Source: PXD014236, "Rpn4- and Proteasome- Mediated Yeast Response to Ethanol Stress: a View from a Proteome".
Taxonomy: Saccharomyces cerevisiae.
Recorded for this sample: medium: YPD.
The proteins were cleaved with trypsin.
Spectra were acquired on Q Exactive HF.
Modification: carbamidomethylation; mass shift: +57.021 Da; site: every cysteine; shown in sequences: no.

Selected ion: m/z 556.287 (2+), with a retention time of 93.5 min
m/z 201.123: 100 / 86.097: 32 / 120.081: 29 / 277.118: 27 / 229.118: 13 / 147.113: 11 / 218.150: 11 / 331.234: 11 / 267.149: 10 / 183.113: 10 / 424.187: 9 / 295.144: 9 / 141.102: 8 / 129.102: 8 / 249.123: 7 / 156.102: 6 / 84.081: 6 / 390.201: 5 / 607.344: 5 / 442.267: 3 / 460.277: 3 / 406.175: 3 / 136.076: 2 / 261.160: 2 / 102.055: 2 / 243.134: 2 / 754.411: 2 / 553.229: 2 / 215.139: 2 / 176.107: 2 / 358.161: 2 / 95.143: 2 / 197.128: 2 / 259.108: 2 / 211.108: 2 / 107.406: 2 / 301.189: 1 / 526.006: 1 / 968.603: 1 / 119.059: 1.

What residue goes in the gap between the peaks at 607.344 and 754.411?
For a gap of 147.067, the match is phenylalanine (F), with residue mass 147.068.

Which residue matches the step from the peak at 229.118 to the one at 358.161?
Between the peaks lies a gap of 129.043, matching glutamate (E), for which the residue mass is 129.043.

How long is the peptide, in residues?
Residues: 9.

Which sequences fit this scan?
DLEFFELAK, probability 0.99

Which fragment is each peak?
imm K-17: 84.081
imm L/I: 86.097
imm E: 102.055
imm F: 120.081
y1-18: 129.102
y1: 147.113
a2: 201.123
b2-18: 211.108
LE-28 internal: 215.139
y2: 218.150
b2: 229.118
LE internal: 243.134
EF-28 internal: 249.123
EF-18 internal: 259.108
FF-28 internal: 267.149
EF internal: 277.118
FF internal: 295.144
y3: 331.234
b3: 358.161
LEF internal: 390.201
EFF-18 internal: 406.175
EFF internal: 424.187
y4-18: 442.267
y4: 460.277
EFFE internal: 553.229
y5: 607.344
y6: 754.411

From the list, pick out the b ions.
b2 and b3.

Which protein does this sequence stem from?
Protein N-terminal and lysine N-methyltransferase EFM7 (NNT1, Q05874), residues 212 to 220.